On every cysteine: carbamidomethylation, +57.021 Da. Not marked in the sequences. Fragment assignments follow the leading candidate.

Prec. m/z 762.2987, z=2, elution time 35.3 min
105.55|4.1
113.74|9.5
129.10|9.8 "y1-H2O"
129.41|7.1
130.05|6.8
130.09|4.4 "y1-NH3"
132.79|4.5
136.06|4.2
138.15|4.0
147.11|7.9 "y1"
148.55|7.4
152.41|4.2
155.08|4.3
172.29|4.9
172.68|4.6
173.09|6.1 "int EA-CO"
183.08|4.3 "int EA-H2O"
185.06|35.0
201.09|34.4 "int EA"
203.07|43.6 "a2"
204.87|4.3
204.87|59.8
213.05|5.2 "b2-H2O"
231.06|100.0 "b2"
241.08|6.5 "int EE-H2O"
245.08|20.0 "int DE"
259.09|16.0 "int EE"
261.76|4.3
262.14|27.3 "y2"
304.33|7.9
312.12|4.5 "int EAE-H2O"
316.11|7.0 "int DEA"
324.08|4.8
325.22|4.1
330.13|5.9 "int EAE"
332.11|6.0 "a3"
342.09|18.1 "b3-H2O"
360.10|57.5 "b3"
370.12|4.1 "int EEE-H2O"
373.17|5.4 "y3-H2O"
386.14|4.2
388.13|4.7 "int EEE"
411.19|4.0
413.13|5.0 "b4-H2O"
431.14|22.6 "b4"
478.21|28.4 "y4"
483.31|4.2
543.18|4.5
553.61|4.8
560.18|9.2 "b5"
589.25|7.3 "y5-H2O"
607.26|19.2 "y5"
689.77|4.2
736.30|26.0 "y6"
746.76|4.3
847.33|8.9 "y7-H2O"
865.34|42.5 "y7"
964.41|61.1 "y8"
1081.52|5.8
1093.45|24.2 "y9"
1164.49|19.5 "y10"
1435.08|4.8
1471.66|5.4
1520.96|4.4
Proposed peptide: DDEAEVEEESEDK (prob. 99%)
PTMs: none
Molecular formula: C59H90N14O33
Calculated monoisotopic mass: 1522.5795 Da
Error: +2.2 ppm
Matched intensity: 74%
Bonds covered: 10 of 12
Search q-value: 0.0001
Measured neutral mass: 1522.583 Da

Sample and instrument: The protease here was trypsin. Tandem mass spectra were obtained on Q Exactive.